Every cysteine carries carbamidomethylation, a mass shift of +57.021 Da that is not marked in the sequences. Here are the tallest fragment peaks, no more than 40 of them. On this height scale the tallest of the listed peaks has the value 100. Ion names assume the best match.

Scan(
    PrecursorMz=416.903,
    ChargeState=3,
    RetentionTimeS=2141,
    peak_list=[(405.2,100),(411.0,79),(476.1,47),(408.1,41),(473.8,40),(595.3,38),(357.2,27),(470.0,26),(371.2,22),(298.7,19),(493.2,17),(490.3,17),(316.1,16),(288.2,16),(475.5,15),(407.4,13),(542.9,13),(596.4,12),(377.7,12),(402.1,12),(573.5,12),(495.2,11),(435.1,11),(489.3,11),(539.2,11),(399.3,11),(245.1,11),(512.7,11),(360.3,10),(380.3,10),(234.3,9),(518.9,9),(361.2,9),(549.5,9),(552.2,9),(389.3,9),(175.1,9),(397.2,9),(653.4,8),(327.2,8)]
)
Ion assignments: 298.7 b6++ | 327.2 y5++ | 371.2 y3-H2O+ or b7-H2O++ | 377.7 y6++ | 380.3 b7++ | 389.3 y3+ | 411.0 parent-H2O+++ | 490.3 y4+ | 653.4 y5+
Candidates:
* GRAPLTYTLEK, probability 95%
Mods: none
Formula: C56H93N15O17
Calculated monoisotopic mass: 1247.6874 Da
Share of listed intensity explained: 24%
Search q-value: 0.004
Protein match: Myomesin-3 (Myom3, A2ABU4)
Stretches of unproven order: G1-L5, L9-K11

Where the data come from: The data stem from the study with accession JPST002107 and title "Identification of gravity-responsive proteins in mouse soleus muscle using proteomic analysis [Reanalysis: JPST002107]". The sample material stems from Mus musculus. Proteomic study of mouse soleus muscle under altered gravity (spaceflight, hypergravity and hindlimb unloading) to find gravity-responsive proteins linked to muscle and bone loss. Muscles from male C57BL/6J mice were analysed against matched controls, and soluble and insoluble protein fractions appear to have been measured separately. Enzyme: trypsin. Peptides were fragmented with CID and the spectra were recorded on LTQ Orbitrap Elite. Fragment m/z values are accurate only to about 0.5.